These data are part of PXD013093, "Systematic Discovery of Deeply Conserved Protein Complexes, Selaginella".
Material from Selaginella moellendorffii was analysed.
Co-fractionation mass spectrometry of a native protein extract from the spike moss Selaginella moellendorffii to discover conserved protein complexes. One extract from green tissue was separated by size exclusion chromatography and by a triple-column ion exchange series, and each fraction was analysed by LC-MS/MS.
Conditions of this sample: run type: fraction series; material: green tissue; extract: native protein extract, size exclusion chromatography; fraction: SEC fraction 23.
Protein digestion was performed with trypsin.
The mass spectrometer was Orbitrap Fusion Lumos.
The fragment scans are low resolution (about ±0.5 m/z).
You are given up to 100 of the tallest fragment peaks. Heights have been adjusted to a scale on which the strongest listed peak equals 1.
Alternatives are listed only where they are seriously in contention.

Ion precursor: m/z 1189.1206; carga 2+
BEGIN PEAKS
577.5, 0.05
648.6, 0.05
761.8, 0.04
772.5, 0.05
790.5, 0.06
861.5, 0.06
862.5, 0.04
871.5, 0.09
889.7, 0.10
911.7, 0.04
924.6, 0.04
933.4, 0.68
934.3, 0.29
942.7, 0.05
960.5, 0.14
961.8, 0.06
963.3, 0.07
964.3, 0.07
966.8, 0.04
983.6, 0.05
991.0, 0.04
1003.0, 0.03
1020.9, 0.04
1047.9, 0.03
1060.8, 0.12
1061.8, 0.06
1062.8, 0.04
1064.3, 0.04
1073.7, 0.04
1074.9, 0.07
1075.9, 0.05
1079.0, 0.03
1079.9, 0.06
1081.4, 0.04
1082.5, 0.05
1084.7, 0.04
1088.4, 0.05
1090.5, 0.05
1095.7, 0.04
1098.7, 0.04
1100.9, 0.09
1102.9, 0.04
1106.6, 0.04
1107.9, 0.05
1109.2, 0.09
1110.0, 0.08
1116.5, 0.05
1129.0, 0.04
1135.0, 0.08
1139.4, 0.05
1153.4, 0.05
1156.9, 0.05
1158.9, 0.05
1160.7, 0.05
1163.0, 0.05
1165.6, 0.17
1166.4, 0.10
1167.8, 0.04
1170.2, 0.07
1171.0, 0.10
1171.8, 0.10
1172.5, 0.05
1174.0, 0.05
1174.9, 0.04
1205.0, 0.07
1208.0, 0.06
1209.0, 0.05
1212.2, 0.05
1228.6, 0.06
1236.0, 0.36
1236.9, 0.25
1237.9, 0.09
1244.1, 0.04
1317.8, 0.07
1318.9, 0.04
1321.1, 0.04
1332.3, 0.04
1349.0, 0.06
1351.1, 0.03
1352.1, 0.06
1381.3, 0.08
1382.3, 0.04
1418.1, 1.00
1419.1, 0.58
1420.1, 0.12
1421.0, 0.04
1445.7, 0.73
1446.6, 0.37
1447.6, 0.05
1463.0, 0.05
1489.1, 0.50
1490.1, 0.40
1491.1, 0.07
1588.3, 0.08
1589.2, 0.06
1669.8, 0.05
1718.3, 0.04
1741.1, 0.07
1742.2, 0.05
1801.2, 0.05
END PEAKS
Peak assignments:
577.5	y5
648.6	y6
761.8	y7
772.5	b6-H2O
790.5	b6
871.5	b7-H2O
889.7	b7
942.7	b8-H2O
960.5	b8
1060.8	y10
1061.8	y10 13C
1171.0	b10
1208.0	y11
1209.0	y11 13C
1317.8	b11
1318.9	b11 13C
1321.1	y12
1418.1	y13
1419.1	y13 13C
1489.1	y14
1490.1	y14 13C
1588.3	y15
1589.2	y15 13C
1801.2	b16
Candidates:
1. EVDVW(+31.99)EVAPLFADLLASTTIR (85%)
2. other (15%)
PTMs: dioxidation on W5 | Mass error: +2.3 ppm | Share of listed intensity explained: 37% | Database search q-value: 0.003 | Neutral mass: 2376.227 Da